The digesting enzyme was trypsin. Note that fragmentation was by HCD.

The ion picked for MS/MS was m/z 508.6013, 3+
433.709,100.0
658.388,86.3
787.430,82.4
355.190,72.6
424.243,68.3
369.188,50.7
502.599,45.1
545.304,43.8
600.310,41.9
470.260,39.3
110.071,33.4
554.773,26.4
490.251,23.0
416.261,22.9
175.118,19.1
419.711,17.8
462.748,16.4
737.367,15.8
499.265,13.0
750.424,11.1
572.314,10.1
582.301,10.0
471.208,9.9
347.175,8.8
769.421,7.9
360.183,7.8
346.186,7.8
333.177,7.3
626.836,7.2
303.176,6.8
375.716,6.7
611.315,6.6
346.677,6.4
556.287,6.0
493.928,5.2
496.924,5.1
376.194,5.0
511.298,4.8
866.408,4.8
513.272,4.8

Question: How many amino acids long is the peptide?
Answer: A total of 12 residues.

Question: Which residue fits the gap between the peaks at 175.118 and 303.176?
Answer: The residue mass of glutamine (Q) is 128.059, which matches the gap of 128.058.

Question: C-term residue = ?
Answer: Arginine (R)

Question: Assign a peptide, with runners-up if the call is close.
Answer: DRLNTHELELQR - near certain

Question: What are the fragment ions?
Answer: imm. H 110.07, y_1 175.12, y_2 303.18, b_6-H2O++ 360.18, b_6++ 369.19, y_3 416.26, b_7++ 433.71, y_7++ 462.75, y_11+++ 470.26, b_8++ 490.25, b_4 499.27, parent-H2O+++ 502.60, y_8++ 513.27, y_4 545.30, b_9++ 554.77, a_5 572.31, b_5-H2O 582.30, b_5 600.31, b_10++ 611.32, y_10++ 626.84, y_5 658.39, b_6 737.37, y_6-H2O 769.42, y_6 787.43, b_7 866.41